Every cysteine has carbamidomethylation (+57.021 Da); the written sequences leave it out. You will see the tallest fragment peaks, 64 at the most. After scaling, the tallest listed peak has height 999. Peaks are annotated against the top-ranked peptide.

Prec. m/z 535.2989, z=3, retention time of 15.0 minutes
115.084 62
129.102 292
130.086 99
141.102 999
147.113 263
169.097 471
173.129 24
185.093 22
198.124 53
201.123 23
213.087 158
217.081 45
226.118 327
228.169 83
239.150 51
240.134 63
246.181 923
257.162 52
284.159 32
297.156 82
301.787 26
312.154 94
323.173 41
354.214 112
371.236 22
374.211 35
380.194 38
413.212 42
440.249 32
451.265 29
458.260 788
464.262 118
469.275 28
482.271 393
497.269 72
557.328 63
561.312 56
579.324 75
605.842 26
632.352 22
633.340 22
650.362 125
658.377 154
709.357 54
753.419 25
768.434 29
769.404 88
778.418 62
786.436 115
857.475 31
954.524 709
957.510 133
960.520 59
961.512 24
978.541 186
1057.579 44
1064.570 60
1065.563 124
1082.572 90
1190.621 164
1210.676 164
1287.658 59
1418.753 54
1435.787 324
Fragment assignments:
147.11	y1
246.18	y2
458.26	y4
557.33	y5
658.38	y6
786.44	y7
857.48	y8
954.52	y9
1210.68	y11
605.84	y11^2
1435.79	y13
169.10	b2
650.36	b6
374.21	b7^2
129.10	y1-18
130.09	y1-17
228.17	y2-18
440.25	y4-18
769.40	y7-17
1064.57	y10-18
1065.56	y10-17
1418.75	y13-17
632.35	b6-18
633.34	b6-17
141.10	a2
173.13	internal TV-28
185.09	internal PD-28
198.12	internal PQ-28
201.12	internal TV
213.09	internal PD
226.12	internal PQ
257.16	internal QK
297.16	internal QPA
312.15	internal VPD
323.17	internal PPQ
354.21	internal PQK
451.27	internal PPQK
482.27	internal PQKQ
497.27	internal PAQTV
579.32	internal PPQKQ
Peptide: APPQKQPAQTVPDVK
P(correct): 99%
Calculated monoisotopic mass: 1602.8730 Da | Source protein: LsmAD domain-containing protein (SMACR_04147, A0A8S8ZR90) | Protein's organism: Sordaria macrospora

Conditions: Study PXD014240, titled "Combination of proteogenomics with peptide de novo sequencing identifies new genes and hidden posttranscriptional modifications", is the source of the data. Sample species: Sordaria macrospora. Conditions of this sample: strain: R19027 (wild type); genotype: wild type; genome: PRJNA391581; material: mycelium; time: 7 days; medium: BMM liquid medium; method: trypsin digestion, pH 8. The digesting enzyme was trypsin.